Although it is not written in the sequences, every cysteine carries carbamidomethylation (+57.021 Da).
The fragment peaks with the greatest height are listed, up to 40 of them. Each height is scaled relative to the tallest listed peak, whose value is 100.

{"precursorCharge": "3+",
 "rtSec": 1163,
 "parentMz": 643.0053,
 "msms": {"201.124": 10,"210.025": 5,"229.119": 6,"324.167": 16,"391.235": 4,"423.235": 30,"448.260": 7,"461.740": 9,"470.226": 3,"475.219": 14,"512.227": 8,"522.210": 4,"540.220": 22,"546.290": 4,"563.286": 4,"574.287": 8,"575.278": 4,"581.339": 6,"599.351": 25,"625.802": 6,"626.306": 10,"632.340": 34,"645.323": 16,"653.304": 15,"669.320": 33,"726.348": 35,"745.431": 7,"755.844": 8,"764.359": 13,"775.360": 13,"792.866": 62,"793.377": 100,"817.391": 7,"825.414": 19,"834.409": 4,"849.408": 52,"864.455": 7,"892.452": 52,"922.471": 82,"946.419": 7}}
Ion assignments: 448.260 (y4) | 563.286 (y5 +D) | 726.348 (y6 +Y) | 825.414 (y7 +V) | 922.471 (y8 +P) | 461.740 (y8^2+) | 632.340 (y11^2+ +EVL) | 324.167 (b3 +SVH) | 423.235 (b4 +V) | 793.377 (b8) | 892.452 (b9 +V) | 864.455 (a9) | 201.124 (int. EV-CO) | 229.119 (int. EV) | 470.226 (int. PSGEV) | 475.219 (int. PVYD) | 574.287 (int. PVYDV) | 645.323 (int. PVYDVA)
Peptide matches:
1. SVHVPSGEVLPVYDVAMK	almost certain
Modifications: none
Formula: C87H139N21O26S
Theoretical neutral mass: 1925.9921 Da
Error: +1.0 ppm
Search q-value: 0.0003
Protein: aconitate hydratase (BN1205_067770, B9Q836)
Precursor neutral mass: 1925.994 Da

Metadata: Organisms in this study: Toxoplasma gondii RH and Toxoplasma gondii PRU. Sample details: genotype: HA-Flag-tagged MORC, ku80 knockout; material: parasite cell extract, affinity purified eluate gel band; treatment: anti-FLAG pull-down of MORC. The enzyme used for digestion was trypsin.